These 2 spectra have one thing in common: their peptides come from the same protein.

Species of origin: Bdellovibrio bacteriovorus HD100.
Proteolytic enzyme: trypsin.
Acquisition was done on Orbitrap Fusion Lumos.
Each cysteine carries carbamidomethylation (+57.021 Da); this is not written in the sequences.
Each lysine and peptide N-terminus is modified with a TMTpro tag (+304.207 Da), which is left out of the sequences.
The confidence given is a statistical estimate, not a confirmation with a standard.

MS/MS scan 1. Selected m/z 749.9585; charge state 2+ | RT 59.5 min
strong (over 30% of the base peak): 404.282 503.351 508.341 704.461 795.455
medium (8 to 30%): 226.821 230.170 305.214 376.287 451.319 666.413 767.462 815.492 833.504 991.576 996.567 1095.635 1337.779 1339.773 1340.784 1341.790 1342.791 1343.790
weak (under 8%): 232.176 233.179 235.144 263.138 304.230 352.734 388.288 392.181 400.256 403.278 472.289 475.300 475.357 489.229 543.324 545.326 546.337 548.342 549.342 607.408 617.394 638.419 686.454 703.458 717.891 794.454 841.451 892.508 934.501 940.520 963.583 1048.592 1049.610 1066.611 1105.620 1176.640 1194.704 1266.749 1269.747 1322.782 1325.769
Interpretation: VVYEPVGK
Confidence: very high, 99%
Matched peaks: 451.319: y1, 508.341: y2, 607.408: y3, 704.461: y4, 352.734: y4++, 833.504: y5, 996.567: y6, 1095.635: y7, 404.282: b1, 503.351: b2, 666.413: b3, 795.455: b4, 892.508: b5, 991.576: b6, 1048.592: b7, 686.454: y4-H2O, 815.492: y5-H2O, 376.287: a1, 475.357: a2, 638.419: a3, 767.462: a4, 963.583: a6, 235.144: internal VY-CO, 263.138: internal VY, 392.181: internal VYE, 305.214: intact tag

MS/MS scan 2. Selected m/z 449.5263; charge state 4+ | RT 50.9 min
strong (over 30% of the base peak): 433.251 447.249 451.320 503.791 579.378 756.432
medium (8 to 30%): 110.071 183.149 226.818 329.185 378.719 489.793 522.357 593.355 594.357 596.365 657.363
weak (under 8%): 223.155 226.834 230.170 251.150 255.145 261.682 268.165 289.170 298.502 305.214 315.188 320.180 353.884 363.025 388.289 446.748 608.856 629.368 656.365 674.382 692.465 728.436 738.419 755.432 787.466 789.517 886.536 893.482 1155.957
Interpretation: AGSHVHIPLGAK
Confidence: very high, 99%
Matched peaks: 451.320: y1, 522.357: y2, 261.682: y2++, 579.378: y3, 692.465: y4, 789.517: y5, 657.363: b4, 329.185: b4++, 756.432: b5, 378.719: b5++, 893.482: b6, 447.249: b6++, 298.502: b6+++, 503.791: b7++, 608.856: b9++, 320.180: b4-H2O++, 738.419: b5-H2O, 629.368: a4, 728.436: a5, 223.155: internal HI-CO, 251.150: internal HI, 268.165: internal PLG, 110.071: imm H, 305.214: intact tag

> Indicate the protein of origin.
mannose-1-phosphate guanylyltransferase (manC, Q6MJ44).

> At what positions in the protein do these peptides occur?
VVYEPVGK (80-87), AGSHVHIPLGAK (416-427).

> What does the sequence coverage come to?
Together they cover 20 out of 464 residues (4%).